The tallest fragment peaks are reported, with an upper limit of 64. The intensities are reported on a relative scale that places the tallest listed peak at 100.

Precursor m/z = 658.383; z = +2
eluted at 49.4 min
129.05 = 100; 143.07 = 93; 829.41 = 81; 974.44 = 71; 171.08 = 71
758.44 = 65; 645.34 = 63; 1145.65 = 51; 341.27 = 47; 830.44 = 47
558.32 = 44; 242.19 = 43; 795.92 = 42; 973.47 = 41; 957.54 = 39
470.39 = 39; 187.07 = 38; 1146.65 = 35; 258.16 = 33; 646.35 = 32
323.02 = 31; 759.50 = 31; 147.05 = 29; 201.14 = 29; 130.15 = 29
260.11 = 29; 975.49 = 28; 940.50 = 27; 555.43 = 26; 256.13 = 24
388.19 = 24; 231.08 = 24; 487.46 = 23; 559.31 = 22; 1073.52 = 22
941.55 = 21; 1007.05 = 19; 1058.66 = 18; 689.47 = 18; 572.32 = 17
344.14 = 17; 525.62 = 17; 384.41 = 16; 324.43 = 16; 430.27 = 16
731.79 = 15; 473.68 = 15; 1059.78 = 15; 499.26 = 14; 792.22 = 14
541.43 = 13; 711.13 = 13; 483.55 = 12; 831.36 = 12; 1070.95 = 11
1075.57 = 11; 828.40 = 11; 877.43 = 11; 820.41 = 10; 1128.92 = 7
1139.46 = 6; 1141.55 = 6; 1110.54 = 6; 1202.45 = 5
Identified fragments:
y1 +K	147.05
y2 +L	260.11
y4 +GL	430.27
y6 +GA	558.32
y7 +S	645.34
y7²⁺	323.02
y8 +L	758.44
y9 +A	829.41
y10 +Q	957.54
y11 +T	1058.66
y12 +S	1145.65
b2 +AV	171.08
b3 +S	258.16
y1-H2O	129.05
y2-H2O	242.19
y10-NH3	940.50
a2	143.07
a13	1141.55
y7+i	646.35
y8+i	759.50
y9+i	830.44
y11+i	1059.78
y12+i	1146.65
Suggested sequence: AVSTQALSGAGLLK
Confidence in the match: 0.99
Other candidates: none in contention
Mods: none; Molecular formula: C57H102N16O19; Calculated mass: 1314.7507 Da; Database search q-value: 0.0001

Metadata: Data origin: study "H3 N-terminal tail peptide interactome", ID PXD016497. The sample derives from Xenopus laevis. Sample details: material: egg extract; extract: biotinylated H3.3 N-terminal tail peptide pull-down, streptavidin beads. Protein digestion was performed with trypsin. Setup: Orbitrap Fusion, HCD. Fragments were measured at unit resolution, so match them within 0.5 m/z.